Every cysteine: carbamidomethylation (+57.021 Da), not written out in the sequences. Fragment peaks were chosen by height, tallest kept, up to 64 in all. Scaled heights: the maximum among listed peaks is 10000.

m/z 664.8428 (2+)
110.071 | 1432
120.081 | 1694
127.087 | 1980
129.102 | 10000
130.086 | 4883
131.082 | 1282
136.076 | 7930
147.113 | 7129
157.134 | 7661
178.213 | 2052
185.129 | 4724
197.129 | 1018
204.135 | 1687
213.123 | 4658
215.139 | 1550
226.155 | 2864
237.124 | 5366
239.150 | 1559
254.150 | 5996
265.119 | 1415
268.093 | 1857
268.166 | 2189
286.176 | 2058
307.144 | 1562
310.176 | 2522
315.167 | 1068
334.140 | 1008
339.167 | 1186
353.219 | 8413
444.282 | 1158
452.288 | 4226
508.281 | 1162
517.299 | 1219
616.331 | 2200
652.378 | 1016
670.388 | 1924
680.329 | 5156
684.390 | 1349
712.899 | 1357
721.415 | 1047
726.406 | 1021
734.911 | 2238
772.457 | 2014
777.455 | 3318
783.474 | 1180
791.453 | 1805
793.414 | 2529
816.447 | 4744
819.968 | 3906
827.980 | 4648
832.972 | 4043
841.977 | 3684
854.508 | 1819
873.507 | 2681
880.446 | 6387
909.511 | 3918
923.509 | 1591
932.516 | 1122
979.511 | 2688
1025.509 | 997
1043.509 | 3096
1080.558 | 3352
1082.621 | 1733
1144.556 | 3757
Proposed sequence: AITYSIGDM[+15.9949]LTK
Conf.: 0.99
Modified residues: oxidation on M9 | Theoretical neutral mass: 1327.6694 Da | Precursor error: +1.3 ppm | Cleavages seen: 7 of 11 | Order taken from the database: A1-I2, G7-D8, M9-T11
Fragment annotation:
| m/z | ion |
|---|---|
| 129.10 | y1-H2O |
| 130.09 | y1-NH3 |
| 136.08 | immonium Y |
| 147.11 | y1 |
| 157.13 | a2 |
| 185.13 | b2 |
| 268.17 | b3-H2O |
| 286.18 | b3 |
| 444.28 | y4-CH4SO |
| 508.28 | y4 |
| 616.33 | y6-CH4SO |
| 680.33 | y6 |
| 793.41 | y7 |
| 816.45 | y8-CH4SO |
| 880.45 | y8 |
| 979.51 | y9-CH4SO |
| 1043.51 | y9 |
| 1080.56 | y10-CH4SO |
| 1144.56 | y10 |

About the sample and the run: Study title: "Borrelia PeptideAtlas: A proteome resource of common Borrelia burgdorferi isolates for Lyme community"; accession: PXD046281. This sample is of Borreliella burgdorferi origin. Sample details: run type: fraction series; strain: B31-5A4; extract: total proteome, high pH reversed-phase fractionation; fraction: fraction 10.